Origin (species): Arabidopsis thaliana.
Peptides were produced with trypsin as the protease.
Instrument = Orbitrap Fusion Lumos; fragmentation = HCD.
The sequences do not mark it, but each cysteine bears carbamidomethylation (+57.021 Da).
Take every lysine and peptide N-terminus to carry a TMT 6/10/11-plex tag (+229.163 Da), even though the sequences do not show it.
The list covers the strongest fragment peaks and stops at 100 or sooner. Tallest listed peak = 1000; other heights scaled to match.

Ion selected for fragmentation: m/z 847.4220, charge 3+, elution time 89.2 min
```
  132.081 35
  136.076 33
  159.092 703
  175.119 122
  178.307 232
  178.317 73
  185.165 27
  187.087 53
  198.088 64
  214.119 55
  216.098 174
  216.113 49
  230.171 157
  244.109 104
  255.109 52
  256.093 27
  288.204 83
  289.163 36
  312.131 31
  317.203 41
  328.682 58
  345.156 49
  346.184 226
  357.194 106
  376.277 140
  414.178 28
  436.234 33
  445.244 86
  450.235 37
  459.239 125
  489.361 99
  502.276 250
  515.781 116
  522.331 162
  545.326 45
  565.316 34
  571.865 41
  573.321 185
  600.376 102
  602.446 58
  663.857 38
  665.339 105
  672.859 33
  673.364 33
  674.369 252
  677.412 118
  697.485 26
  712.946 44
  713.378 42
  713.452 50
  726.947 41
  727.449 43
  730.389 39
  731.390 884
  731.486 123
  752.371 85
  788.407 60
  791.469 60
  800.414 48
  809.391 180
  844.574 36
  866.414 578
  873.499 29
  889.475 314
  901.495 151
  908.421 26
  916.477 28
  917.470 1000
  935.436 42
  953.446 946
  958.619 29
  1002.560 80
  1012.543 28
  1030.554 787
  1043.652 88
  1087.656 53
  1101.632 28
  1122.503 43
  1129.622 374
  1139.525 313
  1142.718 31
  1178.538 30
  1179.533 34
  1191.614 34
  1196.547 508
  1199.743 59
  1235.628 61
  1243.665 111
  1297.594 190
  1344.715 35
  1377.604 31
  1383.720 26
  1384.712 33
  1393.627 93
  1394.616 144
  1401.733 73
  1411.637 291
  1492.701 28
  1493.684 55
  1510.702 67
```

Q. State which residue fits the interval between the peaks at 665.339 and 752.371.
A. Taking the difference yields 87.032, in agreement with serine (S), residue mass 87.032.

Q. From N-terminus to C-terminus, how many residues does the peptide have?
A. 23 residues.

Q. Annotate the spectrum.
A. 175.119 -> y1 | 289.163 -> y2 | 346.184 -> y3 | 665.339 -> y6 | 752.371 -> y7 | 809.391 -> y8 | 866.414 -> y9 | 953.446 -> y10 | 1139.525 -> y11 | 1196.547 -> y12 | 1297.594 -> y13 | 1411.637 -> y14 | 1510.702 -> y15 | 317.203 -> b1 | 573.321 -> b4 | 674.369 -> b5 | 731.390 -> b6 | 917.470 -> b7 | 1030.554 -> b8 | 1129.622 -> b9 | 1243.665 -> b10 | 1344.715 -> b11 | 1401.733 -> b12 | 935.436 -> y10-H2O | 1122.503 -> y11-NH3 | 1178.538 -> y12-H2O | 1393.627 -> y14-H2O | 1394.616 -> y14-NH3 | 1492.701 -> y15-H2O | 1493.684 -> y15-NH3 | 713.378 -> b6-H2O | 1012.543 -> b8-H2O | 1383.720 -> b12-H2O | 1384.712 -> b12-NH3 | 545.326 -> a4 | 889.475 -> a7 | 1002.560 -> a8 | 1101.632 -> a9 | 198.088 -> int(NT-H2O) | 214.119 -> int(VN) | 216.098 -> int(NT) | 216.113 -> int(GW-CO) | 244.109 -> int(GW) | 345.156 -> int(TGW) | 357.194 -> int(GWL) | 136.076 -> Y immonium | 159.092 -> W immonium | 230.171 -> tag ion | 1179.533 -> y12-H2O isotope

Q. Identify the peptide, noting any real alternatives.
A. SQGATGWLVNTGWSGGSYGVGNR
Certainty: 99%
Close rivals: n/a